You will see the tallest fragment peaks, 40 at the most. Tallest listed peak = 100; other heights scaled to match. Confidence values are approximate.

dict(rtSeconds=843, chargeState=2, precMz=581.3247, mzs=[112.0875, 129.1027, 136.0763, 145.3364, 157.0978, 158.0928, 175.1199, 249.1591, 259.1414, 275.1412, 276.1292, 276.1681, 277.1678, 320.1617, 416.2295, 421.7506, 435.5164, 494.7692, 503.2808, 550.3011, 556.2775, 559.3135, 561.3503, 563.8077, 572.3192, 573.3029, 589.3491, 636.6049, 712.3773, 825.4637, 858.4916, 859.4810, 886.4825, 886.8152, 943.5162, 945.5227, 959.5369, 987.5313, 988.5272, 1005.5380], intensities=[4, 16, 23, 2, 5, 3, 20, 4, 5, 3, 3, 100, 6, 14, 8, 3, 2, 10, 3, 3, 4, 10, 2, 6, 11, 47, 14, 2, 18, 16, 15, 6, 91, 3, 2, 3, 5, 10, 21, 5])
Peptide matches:
* GVYLRPAETR: 0.99
Modifications: none
Molecular formula: C51H84N16O15
Precursor mass error: +4.0 ppm
Cleavages seen: 5 of 9
Protein match: sulfate adenylyltransferase (sat, A0A4P6HMC6)
Observed mass: 1160.635 Da
Interpreted peaks: 112.09 = imm R-NH3; 129.10 = a2+; 136.08 = imm Y; 157.10 = b2+; 158.09 = y1-NH3+; 175.12 = y1+; 259.14 = y2-NH3+; 276.17 = y2+; 320.16 = b3+; 421.75 = y7++; 494.77 = y8-NH3++; 503.28 = y8++; 556.28 = y5-NH3+; 561.35 = a5+; 572.32 = p-H2O++; 573.30 = y5+; 589.35 = b5+; 712.38 = y6-NH3+; 825.46 = y7-NH3+; 858.49 = a8+; 886.48 = b8+; 959.54 = a9+; 987.53 = b9+; 988.53 = y8-NH3+

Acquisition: Conditions of this sample: material: cells; genotype: wild type; treatment: electron donor: methanol; dose: 20 mM; medium: sulfate basal medium with cobalt and vitamin B12; time: mid-exponential phase. The proteins underwent trypsin digestion. How were the spectra acquired? On Orbitrap Exploris 480, using HCD.